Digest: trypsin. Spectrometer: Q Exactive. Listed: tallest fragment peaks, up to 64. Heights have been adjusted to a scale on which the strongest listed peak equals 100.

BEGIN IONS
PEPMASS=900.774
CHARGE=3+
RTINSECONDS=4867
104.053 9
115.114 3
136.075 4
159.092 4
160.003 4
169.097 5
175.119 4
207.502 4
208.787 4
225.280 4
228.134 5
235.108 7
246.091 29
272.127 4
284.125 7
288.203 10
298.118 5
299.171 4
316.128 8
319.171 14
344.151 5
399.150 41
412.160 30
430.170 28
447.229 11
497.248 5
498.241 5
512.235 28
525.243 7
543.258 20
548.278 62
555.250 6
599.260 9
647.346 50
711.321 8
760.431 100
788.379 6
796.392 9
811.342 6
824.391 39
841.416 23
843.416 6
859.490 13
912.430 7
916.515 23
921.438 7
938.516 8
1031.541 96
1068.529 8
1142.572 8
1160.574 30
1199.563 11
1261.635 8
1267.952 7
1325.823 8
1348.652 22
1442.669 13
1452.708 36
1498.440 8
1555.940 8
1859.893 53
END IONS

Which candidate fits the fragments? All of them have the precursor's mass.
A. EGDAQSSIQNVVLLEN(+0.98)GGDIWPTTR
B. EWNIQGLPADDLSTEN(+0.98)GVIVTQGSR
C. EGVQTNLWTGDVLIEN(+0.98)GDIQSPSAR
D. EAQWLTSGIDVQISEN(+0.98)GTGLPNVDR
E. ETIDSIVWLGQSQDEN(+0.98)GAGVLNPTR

B fits best. Per candidate, the matched b and y ions number 1 for A, 17 for B, 1 for C, 1 for D and 1 for E.

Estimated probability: 99%
Matched peaks: 760.431: y7, 1031.541: y10, 548.278: y5, 1859.893: y18, 647.346: y6, 399.150: int(PADD), 824.391: b7-NH3, 1160.574: y11, 412.160: b3-H2O, 430.170: b3, 512.235: int(PADDL), 916.515: y9, 841.416: b7, 1348.652: y13, 543.258: b4, 319.171: y3, 859.490: y8, 447.229: y4, 1261.635: y12, 1142.572: y11-H2O, 316.128: b2, 284.125: int(PAD), 921.438: b8-NH3, 525.243: b4-H2O, 169.097: int(PA), 228.134: int(NI), 298.118: b2-H2O, 299.171: int(IQG), 159.092: immonium W, 175.119: y1